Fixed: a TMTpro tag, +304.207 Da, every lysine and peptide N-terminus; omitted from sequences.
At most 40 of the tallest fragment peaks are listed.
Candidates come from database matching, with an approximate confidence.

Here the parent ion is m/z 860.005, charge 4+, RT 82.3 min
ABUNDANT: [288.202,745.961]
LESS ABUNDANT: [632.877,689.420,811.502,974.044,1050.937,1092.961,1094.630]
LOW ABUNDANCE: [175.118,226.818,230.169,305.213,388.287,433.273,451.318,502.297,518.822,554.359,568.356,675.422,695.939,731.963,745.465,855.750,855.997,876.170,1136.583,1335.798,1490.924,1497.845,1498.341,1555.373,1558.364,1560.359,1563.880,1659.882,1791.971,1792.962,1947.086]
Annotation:
175.118	y1 +R
288.202	y2 +L
502.297	y4 +VD
811.502	y7 +PIV
695.939	y9++ +FK
1947.086	y14
974.044	y14++
433.273	b1 +Q
518.822	b4++ +GNK
568.356	b5++ +V
632.877	b6++ +E
689.420	b7++ +L
1490.924	b8 +L
745.961	b8++
876.170	b15+++
855.750	p-NH3++++
305.213	intact tag
855.997	p-NH3++++ 13C
Matches:
  QGNKVELLPENSEFKPIVVDLR (99%)
PTMs: only the fixed ones | Chemical formula: C137[13C]21H261N33[15N]6O44 | Monoisotopic mass: 3435.9911 Da | Share of listed intensity explained: 65% | Precursor neutral mass: 3435.991 Da

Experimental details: Digested with trypsin. MS/MS acquired on Orbitrap Fusion Lumos.